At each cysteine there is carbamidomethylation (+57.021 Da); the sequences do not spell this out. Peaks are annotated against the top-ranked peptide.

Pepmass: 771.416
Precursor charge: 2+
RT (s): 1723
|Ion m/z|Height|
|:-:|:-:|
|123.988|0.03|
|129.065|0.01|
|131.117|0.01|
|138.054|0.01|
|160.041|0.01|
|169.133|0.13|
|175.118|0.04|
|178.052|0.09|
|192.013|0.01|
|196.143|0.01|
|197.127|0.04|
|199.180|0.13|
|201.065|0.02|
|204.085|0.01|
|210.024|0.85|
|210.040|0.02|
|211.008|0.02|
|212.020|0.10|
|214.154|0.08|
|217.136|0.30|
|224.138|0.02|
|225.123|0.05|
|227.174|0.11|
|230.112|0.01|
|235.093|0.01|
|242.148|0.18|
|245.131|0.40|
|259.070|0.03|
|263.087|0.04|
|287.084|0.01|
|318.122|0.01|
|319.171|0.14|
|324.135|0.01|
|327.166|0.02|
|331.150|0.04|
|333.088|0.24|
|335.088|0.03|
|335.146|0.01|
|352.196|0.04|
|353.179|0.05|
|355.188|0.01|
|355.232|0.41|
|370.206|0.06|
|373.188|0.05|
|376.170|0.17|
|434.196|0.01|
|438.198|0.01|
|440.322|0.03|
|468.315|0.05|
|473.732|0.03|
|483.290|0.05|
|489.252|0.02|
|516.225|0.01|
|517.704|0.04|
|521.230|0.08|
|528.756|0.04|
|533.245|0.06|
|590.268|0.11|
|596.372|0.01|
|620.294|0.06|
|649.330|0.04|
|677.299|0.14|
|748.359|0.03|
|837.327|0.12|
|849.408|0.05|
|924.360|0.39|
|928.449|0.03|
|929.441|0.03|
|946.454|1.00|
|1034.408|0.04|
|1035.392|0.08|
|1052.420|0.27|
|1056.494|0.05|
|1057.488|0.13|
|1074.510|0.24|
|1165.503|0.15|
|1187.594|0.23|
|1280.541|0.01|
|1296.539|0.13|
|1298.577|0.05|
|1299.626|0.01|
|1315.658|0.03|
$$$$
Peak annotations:
- 175.118: y1
- 319.171: y3
- 434.196: y4
- 521.230: y5
- 620.294: y6
- 748.359: y7
- 849.408: y8
- 946.454: y9
- 473.732: y9++
- 1074.510: y10
- 1187.594: y11
- 1315.658: y12
- 227.174: b2
- 355.232: b3
- 468.315: b4
- 596.372: b5
- 928.449: y9-H2O
- 1056.494: y10-H2O
- 1057.488: y10-NH3
- 528.756: y10-H2O++
- 649.330: y12-H2O++
- 199.180: a2
- 440.322: a4
- 327.166: QPT internal
- 370.206: QIQ internal
- 483.290: LQIQ internal
Best hit: LLQIQPTQVSDSGR 0.99
Modifications: none
Formula: C65H112N20O23
Monoisotopic mass: 1540.8209 Da
Bond coverage: 11 of 13
Taxon: Homo sapiens
Precursor neutral mass: 1540.817 Da
Order taken from the database: S12-G13

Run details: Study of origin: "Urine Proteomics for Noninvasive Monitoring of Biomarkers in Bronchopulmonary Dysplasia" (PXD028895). The sample under study is from Homo sapiens. Recorded for this sample: material: urine; time: within 72 hours of birth; extract: MStern Blotting tryptic digest. Digestion enzyme: trypsin. Tandem mass spectra were obtained on Q Exactive by means of HCD fragmentation.